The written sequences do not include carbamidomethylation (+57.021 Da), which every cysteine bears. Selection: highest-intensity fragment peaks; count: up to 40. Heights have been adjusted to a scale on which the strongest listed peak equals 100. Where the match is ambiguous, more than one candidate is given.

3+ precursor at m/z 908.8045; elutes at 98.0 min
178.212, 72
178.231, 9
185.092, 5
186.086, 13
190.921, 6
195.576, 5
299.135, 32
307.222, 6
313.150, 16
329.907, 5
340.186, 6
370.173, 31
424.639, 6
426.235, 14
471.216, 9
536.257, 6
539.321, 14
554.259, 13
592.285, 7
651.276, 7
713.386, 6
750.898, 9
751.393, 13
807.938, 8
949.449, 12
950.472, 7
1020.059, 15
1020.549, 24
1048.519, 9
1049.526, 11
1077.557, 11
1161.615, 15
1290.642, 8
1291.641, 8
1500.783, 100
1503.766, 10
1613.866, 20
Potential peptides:
1. (ac)-AANATTNPSQLLPLELVDK(gg)CIGSR: 99%
PTMs: acetylation on the N-terminus and a diglycine remnant of ubiquitin on K19 | Formula: C115H194N34O40S | Mass error: +0.2 ppm | Bond coverage: 12 of 23 | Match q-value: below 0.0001 | Protein match: U6 snRNA-associated Sm-like protein LSm5 (LSM5, Q9Y4Y9) | Protein positions: 2-25 | Organism: Homo sapiens | Precursor neutral mass: 2723.392 Da
Peak labels: 185.09 b2 | 186.09 int. AN | 299.14 b3 | 313.15 int. TNP | 340.19 int. PLE | 370.17 b4 | 426.24 int. PSQL | 471.22 b5 | 539.32 int. PSQLL | 554.26 b6-18 | 592.29 y5 | 750.90 y12^2 | 751.39 y12^2 isotope | 949.45 y7 | 1020.06 y17^2 | 1048.52 y8 | 1049.53 y8 isotope | 1161.62 y9 | 1290.64 y10 | 1291.64 y10 isotope | 1500.78 y12 | 1613.87 y13

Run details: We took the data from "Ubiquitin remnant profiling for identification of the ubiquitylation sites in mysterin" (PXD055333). In terms of species, the sample is from Homo sapiens. Sample conditions: strain: HEK293T; material: cells; genotype: mysterin RZ finger mutant (H4509A) overexpression; extract: K-ε-GG ubiquitin remnant peptide enrichment. The digest was prepared with trypsin. How were the spectra acquired? On Orbitrap Fusion Lumos, using HCD.